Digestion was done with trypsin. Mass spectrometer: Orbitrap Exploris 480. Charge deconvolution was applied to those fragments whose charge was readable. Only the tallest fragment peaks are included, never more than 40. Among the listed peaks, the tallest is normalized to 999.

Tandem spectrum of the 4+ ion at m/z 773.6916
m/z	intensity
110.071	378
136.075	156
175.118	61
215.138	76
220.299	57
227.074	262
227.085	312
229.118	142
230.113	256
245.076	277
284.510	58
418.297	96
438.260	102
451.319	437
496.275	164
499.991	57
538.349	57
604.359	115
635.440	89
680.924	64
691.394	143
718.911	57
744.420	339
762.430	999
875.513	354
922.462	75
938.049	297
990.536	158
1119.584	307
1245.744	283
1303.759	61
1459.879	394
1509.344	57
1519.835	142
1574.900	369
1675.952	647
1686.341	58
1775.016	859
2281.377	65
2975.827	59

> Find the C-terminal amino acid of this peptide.
Lysine [K].

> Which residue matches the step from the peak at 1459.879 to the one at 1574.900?
The difference is 115.021, which corresponds to aspartate (D), residue mass 115.027.

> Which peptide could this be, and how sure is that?
[TMTpro]-IADSALDEVVVTDTIPLREDAIK[TMTpro]
Match probability: 0.99

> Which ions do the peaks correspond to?
215.138 is internal TI | 229.118 is internal LD | 245.076 is internal DE | 418.297 is b1 | 451.319 is y1 | 604.359 is b3 | 635.440 is y3 | 691.394 is b4 | 744.420 is b5-H2O | 762.430 is b5 | 875.513 is b6 | 990.536 is b7 | 1119.584 is b8 | 1245.744 is y8 | 1459.879 is y10 | 1574.900 is y11 | 1675.952 is y12 | 1775.016 is y13